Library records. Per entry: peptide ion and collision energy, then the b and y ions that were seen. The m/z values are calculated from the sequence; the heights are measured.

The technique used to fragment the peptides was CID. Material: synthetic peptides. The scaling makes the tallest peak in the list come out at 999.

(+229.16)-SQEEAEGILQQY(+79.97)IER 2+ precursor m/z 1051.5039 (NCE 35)
304.162 10 <y_2> / 317.202 50 <b_1> / 417.246 60 <y_3> / 445.261 160 <b_2> / 571.784 10 <y_8^2+> / 574.303 310 <b_3> / 660.275 130 <y_4> / 703.346 529 <b_4> / 774.383 380 <b_5> / 788.334 80 <y_5> /
829.377 10 <y_13^2+> / 893.406 10 <y_14^2+> / 903.426 999 <b_6> / 916.392 20 <y_6> / 960.447 509 <b_7> / 1029.476 619 <y_7> / 1073.531 659 <b_8> / 1142.561 130 <y_8> / 1186.615 509 <b_9> / 1199.582 909 <y_9> /
1314.674 270 <b_10> / 1328.625 80 <y_10> / 1399.662 390 <y_11> / 1442.732 130 <b_11> / 1528.704 70 <y_12> / 1657.747 50 <y_13> / 1685.762 50 <b_12> / 1798.846 40 <b_13> / 1927.889 180 <b_14>

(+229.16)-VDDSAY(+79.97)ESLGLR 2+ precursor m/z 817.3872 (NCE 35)
288.203 10 <y_2> / 329.239 120 <b_1> / 345.224 110 <y_3> / 444.266 440 <b_2> / 458.309 50 <y_4> / 545.341 230 <y_5> / 559.292 989 <b_3> / 646.325 60 <b_4> / 674.383 50 <y_6> / 717.362 90 <b_5> /
917.413 50 <y_7> / 960.391 70 <b_6> / 988.450 60 <y_8> / 1075.482 999 <y_9> / 1089.434 180 <b_7> / 1176.466 30 <b_8> / 1190.509 390 <y_10> / 1289.550 50 <b_9> / 1305.536 160 <y_11> / 1346.571 80 <b_10> /
1459.656 120 <b_11>

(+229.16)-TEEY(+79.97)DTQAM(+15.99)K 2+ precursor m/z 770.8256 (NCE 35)
294.148 60 <y_2> / 331.218 40 <b_1> / 365.185 90 <y_3> / 460.260 400 <b_2> / 476.678 60 <y_7^2+> / 493.244 100 <y_4> / 589.303 999 <b_3> / 594.292 899 <y_5> / 605.720 70 <y_9^2+> / 709.319 519 <y_6> /
832.333 60 <b_4> / 947.360 569 <b_5> / 952.348 20 <y_7> / 1048.407 50 <b_6> / 1081.391 70 <y_8> / 1176.466 200 <b_7> / 1210.433 50 <y_9> / 1247.503 190 <b_8> / 1394.538 70 <b_9>

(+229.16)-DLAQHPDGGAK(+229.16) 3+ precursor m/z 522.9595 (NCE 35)
281.182 10 <y_4^2+> / 345.197 60 <b_1> / 376.276 230 <y_1> / 387.221 999 <y_6^2+> / 397.722 290 <b_5^2+> / 446.248 110 <b_6^2+> / 447.313 160 <y_2> / 455.751 90 <y_7^2+> / 458.281 50 <b_2> / 503.761 220 <b_7^2+> /
504.334 270 <y_3> / 529.318 90 <b_3> / 532.272 20 <b_8^2+> / 555.299 10 <y_9^2+> / 560.783 30 <b_9^2+> / 561.356 609 <y_4> / 596.301 60 <b_10^2+> / 611.841 40 <y_10^2+> / 657.377 799 <b_4> / 676.383 270 <y_5> /
773.435 669 <y_6> / 794.436 569 <b_5>

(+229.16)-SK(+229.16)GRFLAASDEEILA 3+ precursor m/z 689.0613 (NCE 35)
203.139 12 <y_2> / 316.223 24 <y_3> / 444.295 24 <b_4^2+> / 445.266 181 <y_4> / 517.829 12 <b_5^2+> / 574.308 72 <y_5> / 609.890 72 <b_7^2+> / 645.408 157 <b_8^2+> / 667.851 277 <y_12^2+> / 674.460 169 <b_2> /
731.482 12 <b_3> / 746.438 84 <b_10^2+> / 810.959 48 <b_11^2+> / 875.480 782 <b_12^2+> / 887.583 24 <b_4> / 918.441 72 <y_9> / 932.022 999 <b_13^2+> / 1034.651 12 <b_5> / 1147.735 12 <b_6> / 1218.772 24 <b_7>

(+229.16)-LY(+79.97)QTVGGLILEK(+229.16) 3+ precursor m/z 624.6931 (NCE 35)
343.254 31 <b_1> / 366.247 62 <y_4^2+> / 376.276 968 <y_1> / 422.789 47 <y_5^2+> / 451.300 31 <y_6^2+> / 479.810 62 <y_7^2+> / 505.318 999 <y_2> / 529.345 78 <y_8^2+> / 586.284 172 <b_2> / 618.402 578 <y_3> /
643.898 16 <y_10^2+> / 714.343 47 <b_3> / 731.486 219 <y_4> / 765.413 16 <y_11^2+> / 815.390 62 <b_4> / 844.570 31 <y_5> / 914.459 94 <b_5> / 958.613 16 <y_7> / 971.480 31 <b_6> / 1028.502 250 <b_7> /
1141.586 140 <b_8>

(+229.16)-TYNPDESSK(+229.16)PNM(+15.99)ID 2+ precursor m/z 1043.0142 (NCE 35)
331.218 62 <b_1> / 494.281 166 <b_2> / 605.260 146 <y_5> / 608.324 562 <b_3> / 705.377 52 <b_4> / 739.356 21 <y_11^2+> / 740.888 510 <b_9^2+> / 789.414 52 <b_10^2+> / 820.404 999 <b_5> / 846.436 250 <b_11^2+> /
919.953 520 <b_12^2+> / 949.446 354 <b_6> / 962.518 312 <y_6> / 976.495 812 <b_13^2+> / 1049.550 21 <y_7> / 1123.510 104 <b_8> / 1136.582 187 <y_8> / 1265.625 364 <y_9> / 1380.651 42 <y_10> / 1477.704 270 <y_11> /
1480.768 458 <b_9> / 1591.747 73 <y_12> / 1691.864 31 <b_11> / 1754.810 42 <y_13>

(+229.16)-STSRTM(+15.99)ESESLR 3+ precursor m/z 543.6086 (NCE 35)
175.119 200 <y_1> / 331.195 400 <b_4^2+> / 375.235 599 <y_3> / 504.278 200 <y_4> / 505.282 200 <b_3> / 591.310 599 <y_5> / 627.795 999 <b_9^2+> / 671.311 999 <b_10^2+> / 720.352 400 <y_6> / 727.853 599 <b_11^2+>

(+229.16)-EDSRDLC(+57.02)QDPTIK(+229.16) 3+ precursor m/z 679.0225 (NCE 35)
344.234 10 <y_4^2+> / 359.213 90 <b_1> / 376.276 160 <y_1> / 416.704 230 <b_5^2+> / 473.246 60 <b_6^2+> / 474.240 619 <b_2> / 489.360 90 <y_2> / 553.261 50 <b_7^2+> / 561.272 20 <b_3> / 590.407 40 <y_3> /
617.290 150 <b_8^2+> / 659.847 10 <y_9^2+> / 687.460 999 <y_4> / 773.854 30 <b_11^2+> / 781.414 509 <y_11^2+> / 802.487 30 <y_5> / 830.396 40 <b_12^2+> / 832.400 40 <b_5> / 838.927 40 <y_12^2+> / 930.546 50 <y_6> /
1203.661 30 <y_8> / 1348.600 40 <b_9>